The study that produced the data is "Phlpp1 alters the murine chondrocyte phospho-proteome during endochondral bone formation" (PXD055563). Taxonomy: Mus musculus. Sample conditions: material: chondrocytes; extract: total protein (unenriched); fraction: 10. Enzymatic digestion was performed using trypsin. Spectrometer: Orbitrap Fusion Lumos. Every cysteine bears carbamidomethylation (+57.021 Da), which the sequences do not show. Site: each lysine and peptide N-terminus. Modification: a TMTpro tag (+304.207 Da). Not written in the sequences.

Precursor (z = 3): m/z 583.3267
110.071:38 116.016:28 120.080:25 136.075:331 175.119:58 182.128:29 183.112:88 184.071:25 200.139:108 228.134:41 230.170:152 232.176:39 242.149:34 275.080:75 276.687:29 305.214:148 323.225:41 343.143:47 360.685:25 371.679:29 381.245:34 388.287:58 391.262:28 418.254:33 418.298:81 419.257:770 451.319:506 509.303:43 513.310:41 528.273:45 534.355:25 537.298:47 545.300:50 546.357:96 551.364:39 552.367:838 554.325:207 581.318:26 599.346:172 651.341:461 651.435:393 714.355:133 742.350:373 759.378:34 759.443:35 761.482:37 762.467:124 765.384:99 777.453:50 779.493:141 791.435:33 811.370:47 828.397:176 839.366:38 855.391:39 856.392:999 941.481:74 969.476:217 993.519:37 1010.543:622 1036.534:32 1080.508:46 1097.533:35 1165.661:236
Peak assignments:
immonium Y: 136.08
int(NI-CO): 200.14
int(NI): 228.13
int(IQ): 242.15
int(CN): 275.08
y2++: 276.69
whole tag: 305.21
y4-H2O++: 381.25
a1+: 391.26
b1+: 419.26
y1+: 451.32
y2-H2O+: 534.36
y2+: 552.37
a2+: 554.33
y3+: 651.44
a3+: 714.36
b3+: 742.35
y4-H2O+: 761.48
y4-NH3+: 762.47
y4+: 779.49
a4+: 828.40
b4-NH3+: 839.37
b4+: 856.39
a5+: 941.48
b5+: 969.48
b6-NH3+: 1080.51
b6+: 1097.53
Proposed peptide: NYCNIQVTK 0.99
Modified residues: only the fixed ones | Calculated monoisotopic mass: 1746.9584 Da | Error: -0.1 ppm | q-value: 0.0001 | Source protein: Coatomer subunit delta (Arcn1, Q5XJY5) | Residues: 477-485 | Species: Mus musculus | Measured neutral mass: 1746.958 Da | Stretches of unproven order: Y2-C3